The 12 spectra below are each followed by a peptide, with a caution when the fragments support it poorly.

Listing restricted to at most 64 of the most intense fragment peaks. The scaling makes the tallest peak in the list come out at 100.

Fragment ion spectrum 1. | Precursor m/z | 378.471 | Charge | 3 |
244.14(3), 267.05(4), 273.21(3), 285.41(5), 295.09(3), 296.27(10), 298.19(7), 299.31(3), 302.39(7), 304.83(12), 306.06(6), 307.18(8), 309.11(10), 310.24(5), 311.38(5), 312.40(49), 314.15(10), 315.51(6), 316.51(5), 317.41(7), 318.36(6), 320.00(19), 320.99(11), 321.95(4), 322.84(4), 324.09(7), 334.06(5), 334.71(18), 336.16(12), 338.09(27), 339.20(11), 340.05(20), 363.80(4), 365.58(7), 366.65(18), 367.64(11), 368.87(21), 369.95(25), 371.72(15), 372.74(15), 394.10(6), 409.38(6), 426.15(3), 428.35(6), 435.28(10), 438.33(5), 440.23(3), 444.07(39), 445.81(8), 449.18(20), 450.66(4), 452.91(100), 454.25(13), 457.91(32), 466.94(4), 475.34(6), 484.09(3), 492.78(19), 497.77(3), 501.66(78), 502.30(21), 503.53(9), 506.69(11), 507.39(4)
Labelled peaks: nothing assigned
Peptide: no reliable match

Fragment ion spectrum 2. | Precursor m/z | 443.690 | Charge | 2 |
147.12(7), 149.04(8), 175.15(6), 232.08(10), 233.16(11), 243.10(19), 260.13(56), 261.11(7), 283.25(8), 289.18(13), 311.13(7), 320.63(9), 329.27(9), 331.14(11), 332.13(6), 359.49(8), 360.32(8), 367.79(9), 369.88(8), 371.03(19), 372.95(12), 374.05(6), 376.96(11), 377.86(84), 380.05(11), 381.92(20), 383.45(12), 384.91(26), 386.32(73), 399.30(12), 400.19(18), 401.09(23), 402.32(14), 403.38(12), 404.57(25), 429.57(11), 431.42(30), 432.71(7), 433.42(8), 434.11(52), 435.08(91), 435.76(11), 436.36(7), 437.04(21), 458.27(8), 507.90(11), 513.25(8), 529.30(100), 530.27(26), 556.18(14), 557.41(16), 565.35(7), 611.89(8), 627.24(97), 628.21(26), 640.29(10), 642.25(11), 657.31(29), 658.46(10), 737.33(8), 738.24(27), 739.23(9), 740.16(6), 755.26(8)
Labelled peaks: y1 +K at 147.12; y4 +S(ph)IE at 556.18; y5 +A at 627.24; y6 +Q at 755.26; b2 +MQ at 260.13; b3 +A at 331.14; y4-H3PO4 at 458.27; y5-H3PO4 at 529.30; y6-H3PO4 at 657.31; y6-H2O at 737.33; y6-NH3 at 738.24; b2-NH3 at 243.10; b4-H3PO4 at 400.19; b5-H3PO4 at 513.25; b6-H3PO4 at 642.25; a2 at 232.08; prec-H2O^2 at 435.08; y5-H3PO4 iso1 at 530.27; y5 iso1 at 628.21; y6-H3PO4 iso1 at 658.46; y6-NH3 iso1 at 739.23
Peptide: MQAS(ph)IEK
Probability: 90%
Calculated monoisotopic mass: 885.3667 Da
Backbone bonds with an ion: 4 of 6
Residues the ladder does not order: S4-E6

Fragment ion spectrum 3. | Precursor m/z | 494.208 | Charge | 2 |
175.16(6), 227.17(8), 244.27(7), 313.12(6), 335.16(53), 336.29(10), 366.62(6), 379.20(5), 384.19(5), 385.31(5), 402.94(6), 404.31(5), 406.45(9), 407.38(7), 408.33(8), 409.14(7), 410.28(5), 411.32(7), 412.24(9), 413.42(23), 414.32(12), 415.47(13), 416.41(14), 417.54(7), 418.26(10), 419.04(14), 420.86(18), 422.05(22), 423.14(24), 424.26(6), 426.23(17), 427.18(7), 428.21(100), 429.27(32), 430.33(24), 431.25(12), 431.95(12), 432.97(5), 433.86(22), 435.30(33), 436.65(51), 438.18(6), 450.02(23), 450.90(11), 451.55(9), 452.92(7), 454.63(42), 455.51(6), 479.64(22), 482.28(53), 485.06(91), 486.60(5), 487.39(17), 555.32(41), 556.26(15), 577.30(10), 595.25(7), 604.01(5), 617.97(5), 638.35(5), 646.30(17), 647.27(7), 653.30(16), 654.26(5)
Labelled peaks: y1 +R at 175.16; y2 +C(cam) at 335.16; y4 +LE at 577.30; b2 +SR at 244.27; b3 +S(ph) at 411.32; b5 +LE at 653.30; y5-H3PO4 at 646.30; b2-NH3 at 227.17; b3-H3PO4 at 313.12; b4-H3PO4 at 426.23; b5-H3PO4 at 555.32; prec-H2O^2 at 485.06; b4-H3PO4 iso1 at 427.18; b5-H3PO4 iso1 at 556.26; y5-H3PO4 iso1 at 647.27; b5 iso1 at 654.26
Peptide: SRS(ph)LEC(cam)R
Probability: 95%
Other possibilities: S(ph)RSLEC(cam)R [5%]
These differ only in where the modification sits.
Calculated monoisotopic mass: 986.4005 Da
Backbone bonds with an ion: 4 of 6
From protein: EH domain-binding protein 1 (Ehbp1, Q69ZW3)
Residues the ladder does not order: S1-R2, L4-E5

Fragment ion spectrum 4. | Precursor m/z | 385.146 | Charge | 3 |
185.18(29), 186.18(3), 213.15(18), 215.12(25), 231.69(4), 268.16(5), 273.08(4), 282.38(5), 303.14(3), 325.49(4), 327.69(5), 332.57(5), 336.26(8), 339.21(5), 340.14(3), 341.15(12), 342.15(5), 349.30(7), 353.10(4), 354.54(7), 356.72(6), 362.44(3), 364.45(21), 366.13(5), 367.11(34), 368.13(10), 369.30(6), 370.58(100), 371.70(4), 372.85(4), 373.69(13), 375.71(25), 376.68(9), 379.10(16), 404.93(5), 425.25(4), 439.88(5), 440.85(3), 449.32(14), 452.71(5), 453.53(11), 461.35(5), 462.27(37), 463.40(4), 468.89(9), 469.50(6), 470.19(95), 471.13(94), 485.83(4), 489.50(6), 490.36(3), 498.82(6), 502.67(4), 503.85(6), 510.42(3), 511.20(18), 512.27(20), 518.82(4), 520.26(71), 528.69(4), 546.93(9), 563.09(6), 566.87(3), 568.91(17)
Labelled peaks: y3 +DYK at 425.25; y3^2 at 213.15; b7-H3PO4^2 at 373.69
Peptide: DSAKS(ph)C(cam)DYK
Probability: 70%
Other possibilities: DS(ph)AKSC(cam)DYK [20%]
These differ only in where the modification sits.
From protein: Shugoshin 2A (Sgo2a, Q7TSY8)

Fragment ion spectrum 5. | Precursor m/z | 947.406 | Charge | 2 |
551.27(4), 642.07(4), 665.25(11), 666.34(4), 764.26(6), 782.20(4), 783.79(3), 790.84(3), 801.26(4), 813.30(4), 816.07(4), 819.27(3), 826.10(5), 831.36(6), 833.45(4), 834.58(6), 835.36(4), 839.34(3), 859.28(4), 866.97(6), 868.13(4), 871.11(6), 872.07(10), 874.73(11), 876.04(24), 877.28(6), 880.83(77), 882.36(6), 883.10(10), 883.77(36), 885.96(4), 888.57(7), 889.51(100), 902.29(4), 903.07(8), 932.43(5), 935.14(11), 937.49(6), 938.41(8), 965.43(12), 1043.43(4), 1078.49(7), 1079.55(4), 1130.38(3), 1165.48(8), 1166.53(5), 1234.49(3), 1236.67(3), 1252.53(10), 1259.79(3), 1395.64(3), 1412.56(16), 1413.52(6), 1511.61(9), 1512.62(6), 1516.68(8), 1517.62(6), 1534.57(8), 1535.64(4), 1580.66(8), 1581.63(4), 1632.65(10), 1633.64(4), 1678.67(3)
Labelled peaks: y5 at 551.27; y6 +N at 665.25; y7 +V at 764.26; y9 +NS at 965.43; y10 +L at 1078.49; y11 +S at 1165.48; y12 +S at 1252.53; y13 +C(cam) at 1412.56; y14 +V at 1511.61; y15 +S(ph) at 1678.67; y16^2 +S at 883.77; b5 at 642.07; b9 at 1043.43; b10 +S at 1130.38; b14 at 1517.62; b15 +D at 1632.65; y12-H2O at 1234.49; y13-NH3 at 1395.64; y15-H3PO4 at 1580.66; y15-H3PO4^2 at 790.84; b8-H3PO4 at 831.36; b15-H3PO4 at 1534.57; prec-H2O^2 at 938.41; y6 iso1 at 666.34; y10 iso1 at 1079.55; y11 iso1 at 1166.53; y14 iso1 at 1512.62; b15-H3PO4 iso1 at 1535.64; y15-H3PO4 iso1 at 1581.63; b15 iso1 at 1633.64
Peptide: KSS(ph)VC(cam)SSLNSVNSSDSR
Probability: 90%
Other possibilities: KS(ph)SVC(cam)SSLNSVNSSDSR [5%]
These differ only in where the modification sits.
Calculated monoisotopic mass: 1892.7935 Da
Backbone bonds with an ion: 14 of 16
From protein: Protein MTSS 1 (Mtss1, Q8R1S4)
Residues the ladder does not order: S16-R17

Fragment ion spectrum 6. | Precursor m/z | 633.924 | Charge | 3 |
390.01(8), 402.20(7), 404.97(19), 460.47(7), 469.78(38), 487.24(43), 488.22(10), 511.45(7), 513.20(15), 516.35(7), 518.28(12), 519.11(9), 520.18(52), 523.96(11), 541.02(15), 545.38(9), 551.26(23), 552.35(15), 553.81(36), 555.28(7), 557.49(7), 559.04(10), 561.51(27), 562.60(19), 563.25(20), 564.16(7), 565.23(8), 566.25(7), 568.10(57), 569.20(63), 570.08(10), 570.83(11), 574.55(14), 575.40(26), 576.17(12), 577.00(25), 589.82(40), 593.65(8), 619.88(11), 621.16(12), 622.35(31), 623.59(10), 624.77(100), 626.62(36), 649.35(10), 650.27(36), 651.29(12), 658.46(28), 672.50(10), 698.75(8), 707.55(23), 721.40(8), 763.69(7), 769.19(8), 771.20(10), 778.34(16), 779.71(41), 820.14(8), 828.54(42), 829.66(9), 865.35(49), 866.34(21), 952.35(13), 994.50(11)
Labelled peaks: y4 at 487.24; y5 +Y at 650.27; y6 +Q at 778.34; y7 +S at 865.35; y8 +E at 994.50; y10^2 +PC(cam) at 626.62; b5 at 649.35; b8^2 +PC(cam)E at 518.28; b5-H3PO4 at 551.26; b10-H3PO4^2 at 577.00; b11-H3PO4^2 at 658.46; b13-H3PO4^2 at 763.69; b14-H3PO4^2 at 828.54; y4 iso1 at 488.22; y5 iso1 at 651.29; y7 iso1 at 866.34
Peptide: HKSES(ph)PC(cam)ESQYPNEK
Probability: 60%
Other possibilities: HKS(ph)ESPC(cam)ESQYPNEK [35%]
These differ only in where the modification sits.
From protein: THO complex subunit 2 (Thoc2, B1AZI6)

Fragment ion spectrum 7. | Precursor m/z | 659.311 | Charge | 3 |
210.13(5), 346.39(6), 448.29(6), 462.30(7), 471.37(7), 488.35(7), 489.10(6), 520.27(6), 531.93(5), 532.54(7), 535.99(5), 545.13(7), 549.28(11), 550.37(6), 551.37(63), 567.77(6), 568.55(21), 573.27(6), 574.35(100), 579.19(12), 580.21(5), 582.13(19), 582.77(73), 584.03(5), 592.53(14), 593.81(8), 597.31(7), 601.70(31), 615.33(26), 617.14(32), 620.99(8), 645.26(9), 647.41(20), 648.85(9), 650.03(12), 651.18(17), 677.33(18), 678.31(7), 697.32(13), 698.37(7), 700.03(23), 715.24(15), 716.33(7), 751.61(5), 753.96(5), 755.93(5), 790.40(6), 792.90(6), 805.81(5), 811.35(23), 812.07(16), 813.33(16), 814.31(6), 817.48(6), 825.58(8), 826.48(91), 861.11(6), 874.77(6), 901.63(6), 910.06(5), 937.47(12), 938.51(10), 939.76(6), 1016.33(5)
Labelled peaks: y3 +LC(cam)R at 448.29; y4 +T at 549.28; y5 +Q at 677.33; y6 +L at 790.40; y7 +F at 937.47; y9^2 +PE at 582.77; y10^2 +H at 651.18; y13^3 +PRP at 551.37; b5 at 579.19; b7 +PH at 813.33; b9^2 +PE at 520.27; b10^2 +F at 593.81; b9-H3PO4^2 at 471.37; b11-H3PO4^2 or b15^3 at 601.70; b5 iso1 at 580.21; y5 iso1 at 678.31; b7 iso1 at 814.31
Peptide: ASS(ph)PRPHPEFLQTLC(cam)R
Probability: 70%
Other possibilities: AS(ph)SPRPHPEFLQTLC(cam)R [25%]
These differ only in where the modification sits.
From protein: Integrator complex assembly factor BRAT1 (Brat1, Q8C3R1)

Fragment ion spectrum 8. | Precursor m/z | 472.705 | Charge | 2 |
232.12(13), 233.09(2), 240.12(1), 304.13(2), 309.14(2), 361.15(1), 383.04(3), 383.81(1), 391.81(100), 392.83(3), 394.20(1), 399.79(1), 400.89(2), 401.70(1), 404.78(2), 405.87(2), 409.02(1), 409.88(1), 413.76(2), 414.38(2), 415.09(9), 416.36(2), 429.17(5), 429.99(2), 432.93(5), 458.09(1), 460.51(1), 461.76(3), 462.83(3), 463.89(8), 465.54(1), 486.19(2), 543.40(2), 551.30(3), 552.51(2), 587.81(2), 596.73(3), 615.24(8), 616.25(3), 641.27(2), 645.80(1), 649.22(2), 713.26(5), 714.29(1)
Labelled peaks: nothing assigned
Peptide: unidentified

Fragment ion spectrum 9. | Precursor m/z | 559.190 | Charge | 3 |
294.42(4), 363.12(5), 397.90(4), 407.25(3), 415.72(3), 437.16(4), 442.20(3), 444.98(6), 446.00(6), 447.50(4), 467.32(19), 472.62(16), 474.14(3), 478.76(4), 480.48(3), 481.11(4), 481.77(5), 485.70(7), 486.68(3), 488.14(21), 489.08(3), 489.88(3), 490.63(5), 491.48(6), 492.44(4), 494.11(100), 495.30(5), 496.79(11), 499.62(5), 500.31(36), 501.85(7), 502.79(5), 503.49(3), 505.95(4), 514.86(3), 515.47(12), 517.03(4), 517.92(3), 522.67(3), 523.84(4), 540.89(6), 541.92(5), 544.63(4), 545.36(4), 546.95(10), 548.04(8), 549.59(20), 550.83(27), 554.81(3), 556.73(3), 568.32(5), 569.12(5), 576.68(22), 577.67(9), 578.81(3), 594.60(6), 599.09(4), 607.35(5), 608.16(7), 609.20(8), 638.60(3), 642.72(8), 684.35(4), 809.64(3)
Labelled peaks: y10-H3PO4^2 at 642.72; b4-H3PO4 at 500.31; b9-H3PO4^2 at 568.32
Peptide: RHS(ph)HSHS(ph)PM(ox)S(ph)TR
Probability: 25%
Other possibilities: RHS(ph)HS(ph)HS(ph)PM(ox)STR [20%]; RHS(ph)HSHS(ph)PM(ox)ST(ph)R [15%]; RHSHS(ph)HS(ph)PM(ox)S(ph)TR [10%]
These differ only in where the modification sits.

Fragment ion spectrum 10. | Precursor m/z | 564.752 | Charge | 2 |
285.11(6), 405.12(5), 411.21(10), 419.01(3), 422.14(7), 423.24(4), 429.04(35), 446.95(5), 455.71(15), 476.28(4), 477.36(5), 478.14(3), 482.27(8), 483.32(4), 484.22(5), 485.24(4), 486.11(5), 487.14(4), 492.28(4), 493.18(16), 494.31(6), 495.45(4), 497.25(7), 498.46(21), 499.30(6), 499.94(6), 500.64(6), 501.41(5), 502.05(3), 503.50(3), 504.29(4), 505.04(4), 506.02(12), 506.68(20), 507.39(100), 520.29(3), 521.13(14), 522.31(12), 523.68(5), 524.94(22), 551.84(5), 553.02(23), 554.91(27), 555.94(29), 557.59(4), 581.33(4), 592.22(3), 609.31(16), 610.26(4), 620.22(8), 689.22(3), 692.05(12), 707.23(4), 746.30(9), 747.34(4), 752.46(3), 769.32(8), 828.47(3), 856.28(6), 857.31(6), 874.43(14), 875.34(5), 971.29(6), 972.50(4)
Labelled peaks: y3 +C(cam)SR at 422.14; y4 +V at 521.13; y5 +V at 620.22; b2 +RQ at 285.11; b6 at 707.23; y3-NH3 at 405.12; y7-H3PO4 at 746.30; y8-H3PO4 at 874.43; b4-H3PO4 at 411.21; b6-H3PO4 at 609.31; b7-H3PO4 at 769.32; b8-H3PO4 at 856.28; b8-H3PO4^2 at 429.04; prec-H2O^2 at 555.94; b6-H3PO4 iso1 at 610.26; y7-H3PO4 iso1 at 747.34; y8-H3PO4 iso1 at 875.34
Peptide: RQGS(ph)VVC(cam)SR
Probability: 99%
Calculated monoisotopic mass: 1127.4907 Da
Backbone bonds with an ion: 4 of 8
From protein: FERM domain-containing protein 8 (Frmd8, Q3UFK8)
Residues the ladder does not order: R1-Q2, G3-S4, C7-R9

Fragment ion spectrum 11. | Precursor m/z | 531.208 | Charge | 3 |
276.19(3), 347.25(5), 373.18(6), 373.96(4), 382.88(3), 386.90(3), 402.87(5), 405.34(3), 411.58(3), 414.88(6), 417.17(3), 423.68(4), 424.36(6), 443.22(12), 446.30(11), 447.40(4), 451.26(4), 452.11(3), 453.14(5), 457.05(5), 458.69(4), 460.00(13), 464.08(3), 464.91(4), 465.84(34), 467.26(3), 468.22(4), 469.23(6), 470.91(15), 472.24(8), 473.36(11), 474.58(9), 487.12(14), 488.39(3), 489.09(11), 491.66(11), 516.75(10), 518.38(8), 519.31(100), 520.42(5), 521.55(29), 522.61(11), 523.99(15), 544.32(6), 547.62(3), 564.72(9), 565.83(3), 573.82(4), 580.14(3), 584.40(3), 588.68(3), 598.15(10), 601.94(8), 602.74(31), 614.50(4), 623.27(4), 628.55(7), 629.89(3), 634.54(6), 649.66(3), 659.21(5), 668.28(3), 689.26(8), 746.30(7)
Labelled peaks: y2 +TR at 276.19; y3 +A at 347.25; y4 +V at 446.30; y5 +Y(ph) at 689.26; y6 +G at 746.30; b4 at 469.23; b5 +E at 598.15; b5-H2O at 580.14; b8-H2O^2 at 443.22; b9-H2O^2 at 564.72; y4 iso1 at 447.40
Peptide: HTDDEM(ox)TGY(ph)VATR
Probability: 99%
Calculated monoisotopic mass: 1590.6022 Da
Backbone bonds with an ion: 7 of 12
From protein: Mitogen-activated protein kinase 14 (Mapk14, P47811)
Residues the ladder does not order: H1-D4, M6-T7, T12-R13

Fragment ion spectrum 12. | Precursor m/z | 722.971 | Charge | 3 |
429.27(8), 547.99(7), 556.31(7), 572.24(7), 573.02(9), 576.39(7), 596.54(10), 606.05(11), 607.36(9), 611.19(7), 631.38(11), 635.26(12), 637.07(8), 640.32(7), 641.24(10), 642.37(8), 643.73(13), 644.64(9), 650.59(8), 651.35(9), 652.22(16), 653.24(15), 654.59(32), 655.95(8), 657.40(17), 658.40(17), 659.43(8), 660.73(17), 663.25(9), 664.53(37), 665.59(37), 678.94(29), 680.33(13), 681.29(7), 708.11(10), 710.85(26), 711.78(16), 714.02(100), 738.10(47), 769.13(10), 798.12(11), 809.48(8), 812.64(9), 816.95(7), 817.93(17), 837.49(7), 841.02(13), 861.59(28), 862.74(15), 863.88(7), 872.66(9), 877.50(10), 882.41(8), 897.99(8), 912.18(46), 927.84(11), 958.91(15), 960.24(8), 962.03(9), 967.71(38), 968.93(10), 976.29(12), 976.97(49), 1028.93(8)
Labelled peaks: y5 at 611.19; y12^2 at 606.05; y14^2 +PS(ph) at 738.10; y15^2 +C(cam) at 817.93; y16^2 +S at 861.59; y13-H3PO4^2 at 640.32; b19-H3PO4^2 at 962.03; y6-H2O or y13-H2O^2 at 680.33; y17^2 or b17^2 at 912.18
Peptide: SQETSC(cam)PS(ph)PASSVASHETPK
Probability: 55%
Other possibilities: SQETSC(cam)PSPASSVASHET(ph)PK [15%]; SQETSC(cam)PSPASSVAS(ph)HETPK [10%]; SQETSC(cam)PSPASS(ph)VASHETPK [10%]
These differ only in where the modification sits.
From protein: Synergin gamma (Synrg, Q5SV85)

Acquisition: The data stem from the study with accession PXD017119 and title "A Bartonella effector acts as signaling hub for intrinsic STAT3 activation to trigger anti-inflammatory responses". The specimen is from Mus musculus. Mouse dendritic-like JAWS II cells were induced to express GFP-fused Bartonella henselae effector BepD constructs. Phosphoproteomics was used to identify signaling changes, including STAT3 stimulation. The peptides were measured on LTQ Orbitrap Elite. Fragment masses are of low resolution, good to about 0.5 m/z.